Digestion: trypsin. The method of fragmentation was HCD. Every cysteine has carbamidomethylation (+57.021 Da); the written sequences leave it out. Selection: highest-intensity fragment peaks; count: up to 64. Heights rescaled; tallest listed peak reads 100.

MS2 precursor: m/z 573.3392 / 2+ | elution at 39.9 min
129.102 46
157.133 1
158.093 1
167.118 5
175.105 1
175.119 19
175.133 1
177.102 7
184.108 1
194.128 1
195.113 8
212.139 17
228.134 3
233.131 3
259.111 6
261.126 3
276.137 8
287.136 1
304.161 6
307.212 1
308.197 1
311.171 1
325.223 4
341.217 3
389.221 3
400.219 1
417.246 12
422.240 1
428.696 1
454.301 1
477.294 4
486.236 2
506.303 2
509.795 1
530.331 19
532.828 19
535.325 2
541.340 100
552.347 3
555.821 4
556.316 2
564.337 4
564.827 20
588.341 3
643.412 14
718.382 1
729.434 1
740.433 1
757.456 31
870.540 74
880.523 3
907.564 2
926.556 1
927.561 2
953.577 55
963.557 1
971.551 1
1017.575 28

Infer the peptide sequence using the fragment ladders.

The neutral mass of the precursor (m/z 573.3392, 2+) is 1144.664 Da.

The y ions, taken from the C-terminus, build up from water plus a proton (19.018):
y1 175.119: +156.101 = R
y2 304.161: +129.042 = E
y3 417.246: +113.085 = L/I
y4 530.331: +113.085 = L/I
y5 643.412: +113.081 = L/I
y6 757.456: +114.044 = N
y7 870.540: +113.084 = L/I
y8 1017.575: +147.035 = M(+15.99)
Step from the final y ion to the whole peptide (MH+): 128.10 = K

b series from the N-terminal end, starting value H+ (1.007):
b2 276.137: +275.130 = perhaps F + Q, or K + M(+15.99) (order unknown)
b3 389.221: +113.084 = L/I
b 729.434: +340.213 = unidentified residues
b 971.551: +242.117 = perhaps E + L/I, or N + Q (order unknown)
From the last b ion to the whole peptide (MH+ - H2O): 156.11 = R

With a calculated mass of 1144.664 Da, KM(ox)LNLLLER is the matched peptide. The ladders do not distinguish L from I.

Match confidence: 99%
Peak labels:
158.09	y1-NH3
175.12	y1
212.14	b2-CH4SO
228.13	internal-LN
233.13	internal-M(ox)L-CO
259.11	b2-NH3
261.13	internal-M(ox)L
276.14	b2
287.14	y2-NH3
304.16	y2
325.22	b3-CH4SO
341.22	internal-LNL
389.22	b3
400.22	y3-NH3
417.25	y3
454.30	internal-LNLL
486.24	b4-NH3
530.33	y4
541.34	precursor-CH4SO²⁺
552.35	b5-CH4SO
564.34	precursor-H2O²⁺
564.83	precursor-NH3²⁺
643.41	y5
729.43	b6
740.43	y6-NH3
757.46	y6
870.54	y7
907.56	b8-CH4SO
953.58	y8-CH4SO
971.55	b8
1017.58	y8